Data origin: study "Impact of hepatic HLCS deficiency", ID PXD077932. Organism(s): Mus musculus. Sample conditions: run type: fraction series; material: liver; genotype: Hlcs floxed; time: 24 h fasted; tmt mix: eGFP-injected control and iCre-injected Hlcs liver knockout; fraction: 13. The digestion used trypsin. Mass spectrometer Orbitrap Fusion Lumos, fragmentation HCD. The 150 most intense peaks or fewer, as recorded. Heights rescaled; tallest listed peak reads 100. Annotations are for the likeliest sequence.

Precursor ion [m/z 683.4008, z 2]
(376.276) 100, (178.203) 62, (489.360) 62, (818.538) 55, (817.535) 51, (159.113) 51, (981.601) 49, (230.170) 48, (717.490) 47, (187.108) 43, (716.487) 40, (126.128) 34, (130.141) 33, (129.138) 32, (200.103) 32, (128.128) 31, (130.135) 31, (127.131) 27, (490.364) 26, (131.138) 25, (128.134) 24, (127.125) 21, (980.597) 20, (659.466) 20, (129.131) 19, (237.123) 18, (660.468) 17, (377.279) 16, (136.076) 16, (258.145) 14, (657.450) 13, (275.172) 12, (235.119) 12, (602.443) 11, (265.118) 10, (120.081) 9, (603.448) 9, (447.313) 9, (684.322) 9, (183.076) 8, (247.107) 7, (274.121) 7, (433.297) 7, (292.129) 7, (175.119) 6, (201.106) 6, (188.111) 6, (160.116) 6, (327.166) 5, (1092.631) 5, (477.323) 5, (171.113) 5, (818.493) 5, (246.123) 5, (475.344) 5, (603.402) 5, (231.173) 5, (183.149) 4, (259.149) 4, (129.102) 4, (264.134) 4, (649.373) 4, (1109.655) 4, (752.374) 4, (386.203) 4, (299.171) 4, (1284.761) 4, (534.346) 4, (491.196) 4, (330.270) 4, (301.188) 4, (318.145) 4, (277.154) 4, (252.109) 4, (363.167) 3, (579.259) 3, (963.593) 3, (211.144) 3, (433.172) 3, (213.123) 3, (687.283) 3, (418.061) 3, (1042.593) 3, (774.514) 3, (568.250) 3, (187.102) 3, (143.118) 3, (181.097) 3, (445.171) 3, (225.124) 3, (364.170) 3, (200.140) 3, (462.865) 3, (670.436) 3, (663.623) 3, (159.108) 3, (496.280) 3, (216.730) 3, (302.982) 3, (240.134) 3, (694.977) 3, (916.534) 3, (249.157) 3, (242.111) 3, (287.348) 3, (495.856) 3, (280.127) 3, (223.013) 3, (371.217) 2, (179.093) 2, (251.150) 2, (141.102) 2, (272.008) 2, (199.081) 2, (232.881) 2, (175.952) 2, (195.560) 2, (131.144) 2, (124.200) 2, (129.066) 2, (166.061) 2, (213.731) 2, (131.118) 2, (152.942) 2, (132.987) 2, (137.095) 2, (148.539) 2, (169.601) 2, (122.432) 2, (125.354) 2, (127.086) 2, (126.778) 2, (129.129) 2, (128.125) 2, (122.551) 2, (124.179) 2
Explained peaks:
m/z 126.13: tag reporter
m/z 127.13: tag reporter
m/z 127.13: tag reporter
m/z 128.13: tag reporter
m/z 128.13: tag reporter
m/z 128.13: tag reporter
m/z 129.13: tag reporter
m/z 129.13: tag reporter
m/z 129.14: tag reporter
m/z 130.14: tag reporter
m/z 130.14: tag reporter
m/z 131.14: tag reporter
m/z 131.14: tag reporter
m/z 136.08: imm. Y
m/z 143.12: int. VA-CO
m/z 159.11: a2
m/z 160.12: a2 M+1
m/z 171.11: int. VA
m/z 187.11: b2
m/z 188.11: b2 M+1
m/z 200.10: int. AQ
m/z 201.11: int. AQ M+1
m/z 230.17: tag ion
m/z 231.17: tag ion M+1
m/z 237.12: int. YT-CO
m/z 240.13: b3-H2O
m/z 247.11: int. YT-H2O
m/z 258.15: b3
m/z 259.15: b3 M+1
m/z 264.13: int. QY-CO
m/z 265.12: int. YT
m/z 292.13: int. QY
m/z 299.17: int. VAQ
m/z 363.17: int. AQY
m/z 376.28: y1
m/z 377.28: y1 M+1
m/z 386.20: b4
m/z 489.36: y2
m/z 490.36: y2 M+1
m/z 602.44: y3
m/z 659.47: y4
m/z 660.47: y4 M+1
m/z 716.49: y5
m/z 817.54: y6
m/z 980.60: y7
Best match: SVAQYTGGIIK(tmt) (near certain)
PTMs: a TMT 6/10/11-plex tag on K11
Molecular formula: C59[13C]4H105N14[15N]O18
Error: +0.3 ppm
Intensity explained: 63%
Bonds covered: 9 of 10
Source protein: Mitochondrial-processing peptidase subunit alpha (Pmpca, Q9DC61)
Position in protein: 288-298
Species: Mus musculus
Measured neutral mass: 1364.787 Da
Residues the ladder does not order: S1-V2